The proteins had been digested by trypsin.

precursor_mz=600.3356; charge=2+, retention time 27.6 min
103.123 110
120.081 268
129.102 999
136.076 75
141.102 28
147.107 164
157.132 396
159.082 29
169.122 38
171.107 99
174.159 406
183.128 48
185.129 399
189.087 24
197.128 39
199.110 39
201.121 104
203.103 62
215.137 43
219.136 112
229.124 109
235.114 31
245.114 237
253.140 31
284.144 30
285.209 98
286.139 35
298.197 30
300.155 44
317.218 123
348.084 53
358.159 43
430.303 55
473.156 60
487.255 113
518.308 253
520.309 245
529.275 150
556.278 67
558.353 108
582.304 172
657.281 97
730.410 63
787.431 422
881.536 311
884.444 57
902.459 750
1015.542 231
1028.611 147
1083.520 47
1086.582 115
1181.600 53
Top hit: LAIDGGDGAIAVK
Conf.: secure, 99%
PTMs: none
Chemical formula: C52H90N14O18
Precursor mass error: +0.7 ppm
Matched intensity: 47%
Bond coverage: 7 of 12
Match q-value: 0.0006
Observed mass: 1198.657 Da
Residues the ladder does not order: G6-A9, A11-K13
Fragment ions:
103.123 110 n/a
120.081 268 n/a
129.102 999 y1-H2O
136.076 75 n/a
141.102 28 n/a
147.107 164 n/a
157.132 396 a2
159.082 29 n/a
169.122 38 n/a
171.107 99 n/a
174.159 406 n/a
183.128 48 n/a
185.129 399 b2
189.087 24 n/a
197.128 39 n/a
199.110 39 n/a
201.121 104 n/a
203.103 62 n/a
215.137 43 n/a
219.136 112 n/a
229.124 109 n/a
235.114 31 n/a
245.114 237 n/a
253.140 31 n/a
284.144 30 n/a
285.209 98 n/a
286.139 35 int IDG
298.197 30 n/a
300.155 44 int AID
317.218 123 y3
348.084 53 n/a
358.159 43 n/a
430.303 55 y4
473.156 60 n/a
487.255 113 n/a
518.308 253 n/a
520.309 245 n/a
529.275 150 n/a
556.278 67 n/a
558.353 108 n/a
582.304 172 n/a
657.281 97 n/a
730.410 63 y8
787.431 422 y9
881.536 311 n/a
884.444 57 y10-H2O
902.459 750 y10
1015.542 231 y11
1028.611 147 n/a
1083.520 47 n/a
1086.582 115 y12
1181.600 53 n/a